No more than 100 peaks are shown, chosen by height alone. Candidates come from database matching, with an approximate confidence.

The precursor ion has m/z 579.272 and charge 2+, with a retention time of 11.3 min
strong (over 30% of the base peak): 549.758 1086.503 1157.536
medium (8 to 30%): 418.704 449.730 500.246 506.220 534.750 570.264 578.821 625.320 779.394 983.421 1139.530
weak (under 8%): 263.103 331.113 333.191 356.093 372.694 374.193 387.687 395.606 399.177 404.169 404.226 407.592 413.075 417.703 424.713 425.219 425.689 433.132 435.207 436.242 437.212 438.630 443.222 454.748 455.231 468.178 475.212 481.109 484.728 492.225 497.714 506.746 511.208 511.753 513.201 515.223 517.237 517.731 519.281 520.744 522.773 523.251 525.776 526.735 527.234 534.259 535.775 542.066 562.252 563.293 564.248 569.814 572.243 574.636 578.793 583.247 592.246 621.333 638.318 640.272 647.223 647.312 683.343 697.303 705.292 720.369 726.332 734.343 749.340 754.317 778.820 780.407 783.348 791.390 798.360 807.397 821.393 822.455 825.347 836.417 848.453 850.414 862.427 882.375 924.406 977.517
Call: GGGHGHHGGAWK
Confidence: 0.90
Runners-up: n/a
Modifications: none; Calculated monoisotopic mass: 1156.5275 Da; Protein match: Chemotaxis motB protein (CCNA_01644, A0A0H3C8L1); Position in protein: 17-28; Protein's organism: Caulobacter vibrioides; Precursor neutral mass: 1156.529 Da
Peak identities:
| m/z | ion |
|---|---|
| 333.191 | y2 |
| 404.169 | b10-H2O++ |
| 404.226 | y3 |
| 425.219 | y8++ |
| 506.220 | b11++ |
| 570.264 | p-H2O++ |
| 638.318 | y6-NH3 |
| 640.272 | b7 |
| 697.303 | b8 |
| 754.317 | b9 |
| 825.347 | b10 |
| 1157.536 | p |

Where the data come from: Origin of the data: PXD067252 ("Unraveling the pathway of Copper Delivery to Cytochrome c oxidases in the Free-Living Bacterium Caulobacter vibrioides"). Sampled organism(s): Caulobacter vibrioides NA1000. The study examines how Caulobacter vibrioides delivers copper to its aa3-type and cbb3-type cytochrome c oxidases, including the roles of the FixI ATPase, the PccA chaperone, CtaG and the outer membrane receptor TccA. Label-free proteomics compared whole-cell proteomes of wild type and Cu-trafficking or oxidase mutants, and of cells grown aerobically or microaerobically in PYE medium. Digested with trypsin. Source instrument: timsTOF Pro.